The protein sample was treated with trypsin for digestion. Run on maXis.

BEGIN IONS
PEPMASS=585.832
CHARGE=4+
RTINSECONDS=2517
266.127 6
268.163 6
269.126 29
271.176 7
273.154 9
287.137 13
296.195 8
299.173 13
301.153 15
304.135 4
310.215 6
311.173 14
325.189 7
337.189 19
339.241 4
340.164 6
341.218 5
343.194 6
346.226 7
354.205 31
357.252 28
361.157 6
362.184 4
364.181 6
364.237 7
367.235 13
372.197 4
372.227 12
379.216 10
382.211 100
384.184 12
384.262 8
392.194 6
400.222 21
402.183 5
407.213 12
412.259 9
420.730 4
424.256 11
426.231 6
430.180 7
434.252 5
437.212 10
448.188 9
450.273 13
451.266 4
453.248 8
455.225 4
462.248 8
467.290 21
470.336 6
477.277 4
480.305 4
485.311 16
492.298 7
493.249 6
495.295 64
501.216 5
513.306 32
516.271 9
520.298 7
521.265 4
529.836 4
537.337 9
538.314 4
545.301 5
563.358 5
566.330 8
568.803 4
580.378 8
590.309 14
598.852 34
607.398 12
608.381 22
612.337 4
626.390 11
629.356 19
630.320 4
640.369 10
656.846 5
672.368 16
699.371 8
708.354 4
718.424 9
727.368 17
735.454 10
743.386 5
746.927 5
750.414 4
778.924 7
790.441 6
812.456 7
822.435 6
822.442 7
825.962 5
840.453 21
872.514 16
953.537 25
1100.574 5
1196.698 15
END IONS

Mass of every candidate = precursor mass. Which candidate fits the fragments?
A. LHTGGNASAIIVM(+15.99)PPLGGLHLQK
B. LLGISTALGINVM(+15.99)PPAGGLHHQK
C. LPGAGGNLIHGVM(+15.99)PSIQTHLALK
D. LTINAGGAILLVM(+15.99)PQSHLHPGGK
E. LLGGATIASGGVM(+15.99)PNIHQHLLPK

LLGGATIASGGVM(+15.99)PNIHQHLLPK (E). Number of matched b and y ions: 0 for A, 0 for B, 2 for C, 1 for D and 15 for E.

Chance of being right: 0.98
Annotated peaks:
287.137,internal GGAT
299.173,internal LGGA
301.153,internal SGGV
304.135,internal GVM(+15.99)
325.189,internal PNI
339.241,y3-H2O
341.218,b4
357.252,y3
361.157,internal GGVM(+15.99)
364.237,internal HLL
384.262,a5
412.259,b5
462.248,internal PNIH
470.336,y4
485.311,a6
492.298,internal QHLL
495.295,b6-H2O
513.306,b6
516.271,internal IHQH
590.309,internal PNIHQ
598.852,y10^2+
607.398,y5
608.381,b7-H2O
626.390,b7
640.369,y11-CH4SO^2+
672.368,y11^2+
718.424,y6-NH3
727.368,internal PNIHQH
735.454,y6
746.927,y14-CH4SO^2+
750.414,y13^2+
778.924,y14^2+
790.441,y15-CH4SO^2+
822.435,y15^2+
872.514,y7
1196.698,y10